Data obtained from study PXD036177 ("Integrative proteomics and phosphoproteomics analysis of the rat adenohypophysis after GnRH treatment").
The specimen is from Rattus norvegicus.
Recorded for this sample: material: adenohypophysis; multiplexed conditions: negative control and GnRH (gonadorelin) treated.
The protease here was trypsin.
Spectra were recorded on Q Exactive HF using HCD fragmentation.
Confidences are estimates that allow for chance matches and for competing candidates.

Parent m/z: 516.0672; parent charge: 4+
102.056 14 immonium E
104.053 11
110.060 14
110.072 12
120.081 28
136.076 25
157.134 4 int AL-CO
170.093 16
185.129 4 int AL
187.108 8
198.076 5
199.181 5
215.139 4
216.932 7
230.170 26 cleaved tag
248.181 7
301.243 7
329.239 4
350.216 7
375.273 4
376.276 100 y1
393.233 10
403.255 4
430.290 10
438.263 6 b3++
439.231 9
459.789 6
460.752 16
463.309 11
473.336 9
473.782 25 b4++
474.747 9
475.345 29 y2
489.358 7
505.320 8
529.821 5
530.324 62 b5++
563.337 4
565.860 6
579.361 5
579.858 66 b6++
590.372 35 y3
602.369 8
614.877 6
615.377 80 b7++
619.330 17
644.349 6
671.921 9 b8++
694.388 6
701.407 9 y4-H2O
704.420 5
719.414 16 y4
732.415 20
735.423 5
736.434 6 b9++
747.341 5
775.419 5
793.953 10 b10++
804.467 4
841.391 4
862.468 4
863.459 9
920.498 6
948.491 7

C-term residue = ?
K = lysine.

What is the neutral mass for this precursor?
2060.240 Da, which is the difference m/z − 1.00728 multiplied by 4.

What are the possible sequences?
- (+229.16)-K(+229.16)QC(+57.02)ALVALEDVK(+229.16): 99%

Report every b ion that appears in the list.
b3, b4, b5, b6, b7, b8, b9 and b10.

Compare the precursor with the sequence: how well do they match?
m/z calculated: 516.0641. Resulting error: +6.0 ppm.

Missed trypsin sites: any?
Missed sites: 1, after K1.